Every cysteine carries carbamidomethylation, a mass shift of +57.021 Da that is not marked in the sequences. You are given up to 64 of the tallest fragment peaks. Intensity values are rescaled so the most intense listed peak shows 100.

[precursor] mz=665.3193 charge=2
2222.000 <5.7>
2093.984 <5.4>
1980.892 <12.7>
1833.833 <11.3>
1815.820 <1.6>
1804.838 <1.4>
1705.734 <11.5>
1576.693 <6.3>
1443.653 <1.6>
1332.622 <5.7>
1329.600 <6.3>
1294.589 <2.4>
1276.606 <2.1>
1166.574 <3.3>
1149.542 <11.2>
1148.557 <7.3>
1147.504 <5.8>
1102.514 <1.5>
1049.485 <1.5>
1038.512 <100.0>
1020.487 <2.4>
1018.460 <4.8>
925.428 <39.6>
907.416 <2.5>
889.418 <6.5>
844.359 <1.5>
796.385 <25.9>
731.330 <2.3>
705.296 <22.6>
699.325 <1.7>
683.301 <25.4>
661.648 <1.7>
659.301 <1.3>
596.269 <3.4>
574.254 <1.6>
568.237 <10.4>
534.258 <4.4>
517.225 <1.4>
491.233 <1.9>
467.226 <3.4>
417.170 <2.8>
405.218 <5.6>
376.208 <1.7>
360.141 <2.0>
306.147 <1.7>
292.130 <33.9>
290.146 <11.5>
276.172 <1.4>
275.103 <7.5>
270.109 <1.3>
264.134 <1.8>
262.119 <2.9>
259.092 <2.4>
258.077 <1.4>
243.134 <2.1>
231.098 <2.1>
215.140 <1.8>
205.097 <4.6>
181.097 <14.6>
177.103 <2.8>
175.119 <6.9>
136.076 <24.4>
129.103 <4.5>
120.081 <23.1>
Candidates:
#1 YQLEISEYER | 0.99
Modifications: none
Molecular formula: C59H88N14O21
Theoretical neutral mass: 1328.6248 Da
Explained intensity: 58%
Backbone bonds with an ion: 8 of 9
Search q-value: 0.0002
Species: Trichoplusia ni
Fragment matches:
136.076 → Y immonium
175.119 → y1
215.140 → internal LE-CO
243.134 → internal LE
264.134 → a2
275.103 → b2-NH3
292.130 → b2
405.218 → b3
467.226 → y3
517.225 → b4-NH3
534.258 → b4
596.269 → y4
683.301 → y5
796.385 → y6
907.416 → y7-H2O
925.428 → y7
1038.512 → y8
1148.557 → y9-H2O
1149.542 → y9-NH3
1166.574 → y9

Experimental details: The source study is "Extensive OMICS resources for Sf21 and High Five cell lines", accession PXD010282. Organisms in this study: Spodoptera frugiperda and Trichoplusia ni. Experimental condition: strain: High Five; material: cells; extract: tryptic peptides, high pH reversed-phase prefractionated; method: MaxQuant Andromeda peak list, HCD FTMS. Enzymatic digestion was performed using trypsin. Fragment peaks have been charge-reduced to 1+ wherever their charge could be determined.